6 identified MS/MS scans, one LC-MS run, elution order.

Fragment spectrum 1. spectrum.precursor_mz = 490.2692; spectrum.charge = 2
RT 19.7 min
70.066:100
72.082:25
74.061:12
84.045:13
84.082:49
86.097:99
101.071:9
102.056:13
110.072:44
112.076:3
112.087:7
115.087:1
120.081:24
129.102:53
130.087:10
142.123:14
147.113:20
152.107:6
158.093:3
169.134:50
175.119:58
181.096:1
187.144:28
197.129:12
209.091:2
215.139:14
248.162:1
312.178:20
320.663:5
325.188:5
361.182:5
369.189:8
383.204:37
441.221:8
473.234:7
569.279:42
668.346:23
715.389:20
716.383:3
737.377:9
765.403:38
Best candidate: LTPVQEHR (very strong)
PTMs: none
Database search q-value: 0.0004
Peak assignments:
70.066  immonium P
72.082  immonium V
74.061  immonium T
84.045  immonium E-H2O
86.097  immonium L/I
101.071  immonium Q
102.056  immonium E
110.072  immonium H
112.087  immonium R-NH3
158.093  y1-NH3
175.119  y1
187.144  a2
197.129  b2-H2O
215.139  b2
312.178  y2
325.188  PVQ internal
383.204  y6++
441.221  y3
569.279  y4
668.346  y5
765.403  y6

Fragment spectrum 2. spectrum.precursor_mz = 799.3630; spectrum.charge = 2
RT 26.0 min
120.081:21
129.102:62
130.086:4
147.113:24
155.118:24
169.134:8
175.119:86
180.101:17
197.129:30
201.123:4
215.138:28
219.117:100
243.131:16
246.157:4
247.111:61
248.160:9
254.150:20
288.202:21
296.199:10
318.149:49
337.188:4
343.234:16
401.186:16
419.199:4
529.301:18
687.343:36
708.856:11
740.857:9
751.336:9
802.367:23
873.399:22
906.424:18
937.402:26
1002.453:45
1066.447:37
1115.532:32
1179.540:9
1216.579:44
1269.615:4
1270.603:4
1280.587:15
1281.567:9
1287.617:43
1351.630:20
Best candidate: M[+15.9949]VATLEADM[+15.9949]NSVER (very strong)
PTMs: oxidation on M1 and oxidation on M9
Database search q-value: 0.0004
Peak assignments:
175.119  y1
197.129  TL-H2O internal
215.138  TL internal
219.117  a2
247.111  b2
254.150  b3-CH4SO
318.149  b3
401.186  b4-H2O
419.199  b4
687.343  y6-CH4SO
751.336  y6
802.367  y7-CH4SO
937.402  y8
1002.453  y9-CH4SO
1066.447  y9
1115.532  y10-CH4SO
1179.540  y10
1216.579  y11-CH4SO
1280.587  y11
1287.617  y12-CH4SO
1351.630  y12

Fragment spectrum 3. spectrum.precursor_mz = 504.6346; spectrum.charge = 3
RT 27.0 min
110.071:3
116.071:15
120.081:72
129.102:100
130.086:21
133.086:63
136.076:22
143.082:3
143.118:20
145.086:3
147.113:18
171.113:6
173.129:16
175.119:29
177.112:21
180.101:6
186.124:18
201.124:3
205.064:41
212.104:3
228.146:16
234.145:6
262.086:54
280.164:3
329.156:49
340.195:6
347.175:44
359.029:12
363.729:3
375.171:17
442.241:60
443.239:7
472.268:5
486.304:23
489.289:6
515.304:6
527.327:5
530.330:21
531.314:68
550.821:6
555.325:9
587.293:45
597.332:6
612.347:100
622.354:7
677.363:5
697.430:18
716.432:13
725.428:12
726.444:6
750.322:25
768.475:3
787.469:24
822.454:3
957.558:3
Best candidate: RGDIIGIAGKPSLSK (very strong)
PTMs: none
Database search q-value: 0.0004
Peak assignments:
129.102  y1-H2O
130.086  y1-NH3
147.113  y1
234.145  y2
329.156  b3
442.241  b4
527.327  y11-NH3++
531.314  y5
555.325  b5
612.347  b6
716.432  y7
725.428  b7
787.469  y8

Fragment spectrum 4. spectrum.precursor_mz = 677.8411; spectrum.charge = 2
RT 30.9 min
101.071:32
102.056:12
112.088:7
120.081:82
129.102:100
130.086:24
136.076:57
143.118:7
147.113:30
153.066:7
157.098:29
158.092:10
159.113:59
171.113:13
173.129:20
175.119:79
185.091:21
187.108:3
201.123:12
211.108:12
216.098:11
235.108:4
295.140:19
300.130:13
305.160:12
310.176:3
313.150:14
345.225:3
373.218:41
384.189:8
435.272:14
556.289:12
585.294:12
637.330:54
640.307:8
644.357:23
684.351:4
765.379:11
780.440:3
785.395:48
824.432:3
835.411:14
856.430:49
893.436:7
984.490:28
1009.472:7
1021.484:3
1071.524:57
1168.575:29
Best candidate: SVPSQATQSFFR (very strong)
PTMs: none
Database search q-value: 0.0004
Peak assignments:
101.071  immonium Q
112.088  immonium R-NH3
120.081  immonium F
157.098  PS-CO internal
158.092  y1-NH3
159.113  a2
175.119  y1
185.091  PS internal
187.108  b2
216.098  SQ internal
235.108  SF internal
295.140  PSQ-H2O internal
305.160  y2-NH3
313.150  PSQ internal
384.189  PSQA internal
556.289  y4
684.351  y5
785.395  y6
856.430  y7
984.490  y8
1071.524  y9
1168.575  y10

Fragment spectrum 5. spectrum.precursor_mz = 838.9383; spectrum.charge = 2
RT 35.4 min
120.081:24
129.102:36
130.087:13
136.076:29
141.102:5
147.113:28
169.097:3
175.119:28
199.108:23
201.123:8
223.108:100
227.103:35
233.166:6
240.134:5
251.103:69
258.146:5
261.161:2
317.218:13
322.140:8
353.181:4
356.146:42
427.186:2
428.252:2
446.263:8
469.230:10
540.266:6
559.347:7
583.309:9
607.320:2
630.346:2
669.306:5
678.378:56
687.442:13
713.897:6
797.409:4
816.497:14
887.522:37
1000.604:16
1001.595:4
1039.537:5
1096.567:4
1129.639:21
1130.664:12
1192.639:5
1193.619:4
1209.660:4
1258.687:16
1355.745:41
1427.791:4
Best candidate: SYAPEELAEKIEGIK (very strong)
PTMs: none
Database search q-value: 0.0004
Peak assignments:
129.102  y1-H2O
130.087  y1-NH3
136.076  immonium Y
141.102  AP-CO internal
147.113  y1
169.097  AP internal
199.108  PE-CO internal
223.108  a2
227.103  PE internal
240.134  EK-H2O internal
251.103  b2
258.146  EK internal
317.218  y3
322.140  b3
356.146  PEE internal
427.186  APEE internal
428.252  y4-H2O
446.263  y4
469.230  PEEL internal
540.266  PEELA internal
559.347  y5
669.306  PEELAE internal
678.378  y12++
687.442  y6
713.897  y13++
887.522  y8
1000.604  y9
1129.639  y10
1258.687  y11
1355.745  y12

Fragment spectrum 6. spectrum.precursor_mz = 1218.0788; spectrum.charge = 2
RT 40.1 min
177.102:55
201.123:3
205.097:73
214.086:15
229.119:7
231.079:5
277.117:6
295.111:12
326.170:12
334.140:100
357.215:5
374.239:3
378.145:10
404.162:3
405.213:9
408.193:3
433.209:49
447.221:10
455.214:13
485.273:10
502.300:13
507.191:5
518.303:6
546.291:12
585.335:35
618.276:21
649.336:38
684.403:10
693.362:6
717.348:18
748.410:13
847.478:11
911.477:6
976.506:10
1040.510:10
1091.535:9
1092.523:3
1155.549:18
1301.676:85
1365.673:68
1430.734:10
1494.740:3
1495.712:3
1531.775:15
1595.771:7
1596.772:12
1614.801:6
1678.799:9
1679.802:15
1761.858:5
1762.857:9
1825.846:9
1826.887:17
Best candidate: GFEVLFM[+15.9949]TEPIDEYVM[+15.9949]QQVK (very strong)
PTMs: oxidation on M7 and oxidation on M16
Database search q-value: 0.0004
Peak assignments:
177.102  a2
201.123  EV-CO internal
205.097  b2
229.119  EV internal
277.117  FE internal
295.111  FM[+15.9949] internal
326.170  PID internal
334.140  b3
357.215  y3-NH3
374.239  y3
404.162  M[+15.9949]QQ internal
405.213  a4
408.193  LFM[+15.9949] internal
433.209  b4
455.214  EPID internal
485.273  y4-NH3
502.300  y4
518.303  a5
546.291  b5
585.335  y5-CH4SO
618.276  PIDEY internal
649.336  y5
684.403  y6-CH4SO
693.362  b6
717.348  PIDEYV internal
748.410  y6
911.477  y7
976.506  y8-CH4SO
1040.510  y8
1091.535  y9-CH4SO
1155.549  y9
1301.676  y11-CH4SO
1365.673  y11
1531.775  y13-CH4SO
1595.771  y13
1596.772  y13 isotope
1678.799  y14-CH4SO
1679.802  y14-CH4SO isotope

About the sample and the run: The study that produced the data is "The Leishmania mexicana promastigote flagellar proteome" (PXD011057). The sample derives from Leishmania mexicana MHOM/GT/2001/U1103. Conditions of this sample: run type: fraction series; time: promastigote stage; material: deflagellated cell bodies; extract: detergent-soluble (1% octylglucoside supernatant); fraction: gel slice 3. Proteolytic enzyme: trypsin. The instrument in this experiment was Q Exactive.